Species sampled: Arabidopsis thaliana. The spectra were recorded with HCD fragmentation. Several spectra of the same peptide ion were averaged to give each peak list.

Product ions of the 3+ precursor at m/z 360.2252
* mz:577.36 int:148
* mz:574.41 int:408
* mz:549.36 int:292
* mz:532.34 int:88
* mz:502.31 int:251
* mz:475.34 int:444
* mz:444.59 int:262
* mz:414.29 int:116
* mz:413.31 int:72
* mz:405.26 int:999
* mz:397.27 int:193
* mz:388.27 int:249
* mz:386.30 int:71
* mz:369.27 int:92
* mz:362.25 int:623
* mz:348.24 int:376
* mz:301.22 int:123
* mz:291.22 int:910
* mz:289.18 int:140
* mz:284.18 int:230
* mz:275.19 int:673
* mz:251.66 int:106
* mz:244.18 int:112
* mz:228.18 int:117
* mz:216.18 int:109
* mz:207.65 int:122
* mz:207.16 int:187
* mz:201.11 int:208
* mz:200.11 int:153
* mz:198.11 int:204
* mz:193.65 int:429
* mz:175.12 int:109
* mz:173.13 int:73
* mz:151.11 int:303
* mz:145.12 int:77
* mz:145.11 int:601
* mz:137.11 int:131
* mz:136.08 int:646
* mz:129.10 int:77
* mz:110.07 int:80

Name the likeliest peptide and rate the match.
[iTRAQ4plex]-RLYPGGK[iTRAQ4plex] (0.99)

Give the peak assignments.
291.22 (y1) | 348.24 (y2) | 405.26 (y3) | 502.31 (y4) | 251.66 (y4^2) | 151.11 (b1^2) | 414.29 (b2) | 207.65 (b2^2) | 577.36 (b3) | 289.18 (b3^2) | 397.27 (b2-17) | 386.30 (a2) | 549.36 (a3) | 136.08 (immonium Y) | 145.11 (intact tag)

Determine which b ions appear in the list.
b1, b2 and b3.

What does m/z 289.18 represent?
m/z 289.18 is assigned as b3^2, that is, the first 3 residues (RLY), charge 2+.

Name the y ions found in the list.
y1, y2, y3 and y4.